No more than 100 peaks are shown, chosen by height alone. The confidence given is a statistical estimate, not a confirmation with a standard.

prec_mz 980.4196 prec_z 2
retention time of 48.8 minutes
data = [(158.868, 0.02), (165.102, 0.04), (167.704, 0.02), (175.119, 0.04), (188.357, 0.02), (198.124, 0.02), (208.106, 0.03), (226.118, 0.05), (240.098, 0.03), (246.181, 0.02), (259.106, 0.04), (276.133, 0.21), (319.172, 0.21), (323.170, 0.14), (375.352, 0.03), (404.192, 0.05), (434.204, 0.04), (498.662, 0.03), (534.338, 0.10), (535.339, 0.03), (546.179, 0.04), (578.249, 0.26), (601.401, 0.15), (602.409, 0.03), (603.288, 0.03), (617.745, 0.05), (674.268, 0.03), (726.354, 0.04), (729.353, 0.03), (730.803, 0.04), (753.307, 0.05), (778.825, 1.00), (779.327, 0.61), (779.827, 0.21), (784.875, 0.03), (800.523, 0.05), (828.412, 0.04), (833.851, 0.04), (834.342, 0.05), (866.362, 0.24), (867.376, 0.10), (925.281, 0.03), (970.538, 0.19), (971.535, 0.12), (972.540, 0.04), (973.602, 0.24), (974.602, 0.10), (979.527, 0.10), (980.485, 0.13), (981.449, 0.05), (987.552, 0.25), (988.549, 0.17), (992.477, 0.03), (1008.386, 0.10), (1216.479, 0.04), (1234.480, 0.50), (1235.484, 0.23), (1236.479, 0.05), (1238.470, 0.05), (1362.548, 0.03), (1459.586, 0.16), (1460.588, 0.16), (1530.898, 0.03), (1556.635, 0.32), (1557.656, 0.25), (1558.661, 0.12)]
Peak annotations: y1 = 175.12, int(QP-CO) = 198.12, int(QP) = 226.12, b2-NH3 = 259.11, b2 = 276.13, y3 = 319.17, int(QPP) = 323.17, b3 = 404.19, y4 = 434.20, y6 = 578.25, y12++ = 617.75, b6 = 726.35, y15++ = 778.83, y15++ isotope = 779.33, y15++ 2nd isotope = 779.83, y16-H2O++ = 833.85, y16-NH3++ = 834.34, y10 = 1008.39, y12-H2O = 1216.48, y12 = 1234.48, y12 isotope = 1235.48, y12 2nd isotope = 1236.48, y13 = 1362.55, y14 = 1459.59, y14 isotope = 1460.59, y15 = 1556.64
Leading candidate: FQQPPQPEGEEDGSDGSR
ID confidence: 0.99
Mods: none
Mass error: +0.2 ppm
Backbone bonds with an ion: 10 of 17
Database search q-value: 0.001
Source protein: tRNA (cytosine(34)-C(5))-methyltransferase (Nsun2, D4A3S8)
Residues: 35-52
Taxon: Rattus norvegicus
Observed mass: 1958.825 Da
Order not fixed by the main ion series: F1-Q2, P7-E8, G9-D12, G13-S14, G16-S17

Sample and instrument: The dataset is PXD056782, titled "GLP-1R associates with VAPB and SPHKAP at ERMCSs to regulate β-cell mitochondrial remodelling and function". The sample was obtained from Rattus norvegicus. Recorded for this sample: material: beta cell line (insulinoma cells); extract: anti-FLAG co-immunoprecipitate, on-bead tryptic digest. The peptides result from digestion with trypsin. Instrument: Q Exactive; fragmentation: HCD.